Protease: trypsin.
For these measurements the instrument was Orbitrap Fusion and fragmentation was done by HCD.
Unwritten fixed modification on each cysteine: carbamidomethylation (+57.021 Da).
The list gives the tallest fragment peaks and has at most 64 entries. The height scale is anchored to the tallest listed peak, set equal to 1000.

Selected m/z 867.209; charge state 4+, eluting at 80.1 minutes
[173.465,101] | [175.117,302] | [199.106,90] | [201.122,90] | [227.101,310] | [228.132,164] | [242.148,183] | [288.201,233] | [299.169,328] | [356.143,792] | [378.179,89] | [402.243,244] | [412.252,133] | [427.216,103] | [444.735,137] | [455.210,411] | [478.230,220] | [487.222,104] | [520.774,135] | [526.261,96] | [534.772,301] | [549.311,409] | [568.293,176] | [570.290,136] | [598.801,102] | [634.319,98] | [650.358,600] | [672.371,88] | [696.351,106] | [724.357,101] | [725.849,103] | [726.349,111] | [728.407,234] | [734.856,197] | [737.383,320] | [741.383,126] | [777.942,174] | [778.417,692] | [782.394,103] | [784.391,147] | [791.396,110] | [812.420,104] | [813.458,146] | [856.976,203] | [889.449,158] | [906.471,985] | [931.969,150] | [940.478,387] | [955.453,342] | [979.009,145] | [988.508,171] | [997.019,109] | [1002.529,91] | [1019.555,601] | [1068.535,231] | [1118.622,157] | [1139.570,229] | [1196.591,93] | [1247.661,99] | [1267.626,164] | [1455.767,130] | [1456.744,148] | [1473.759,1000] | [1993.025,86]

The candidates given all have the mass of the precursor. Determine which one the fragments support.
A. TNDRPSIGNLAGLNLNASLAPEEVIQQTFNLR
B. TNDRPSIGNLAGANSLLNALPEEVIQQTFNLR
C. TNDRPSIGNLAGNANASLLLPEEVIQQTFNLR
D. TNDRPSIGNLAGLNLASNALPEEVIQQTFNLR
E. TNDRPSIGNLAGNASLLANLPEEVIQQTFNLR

(B)

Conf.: 99%
Ions assigned:
y1: 175.117
internal-PE-CO: 199.106
internal-SI: 201.122
internal-PE: 227.101
internal-NL: 228.132
internal-IQ: 242.148
y2: 288.201
internal-NLA: 299.169
internal-PEE: 356.143
y3: 402.243
internal-LLNA: 412.252
y7-H2O++: 444.735
internal-PEEV: 455.210
b9++: 478.230
b4: 487.222
b10-NH3++: 526.261
b10++: 534.772
y4: 549.311
internal-PEEVI: 568.293
b11++: 570.290
b12++: 598.801
b13++: 634.319
y5: 650.358
internal-PEEVIQ: 696.351
b15-H2O++: 725.849
b15-NH3++: 726.349
b15++: 734.856
y12++: 737.383
y6: 778.417
b16-H2O++: 782.394
b7: 784.391
b16++: 791.396
y7-NH3: 889.449
y7: 906.471
b19-NH3++: 931.969
b19++: 940.478
b9: 955.453
b20-NH3++: 988.508
b20++: 997.019
y8-NH3: 1002.529
y8: 1019.555
b10: 1068.535
y9: 1118.622
b11: 1139.570
b12: 1196.591
y10: 1247.661
b13: 1267.626
y12-NH3: 1456.744
y12: 1473.759
b20: 1993.025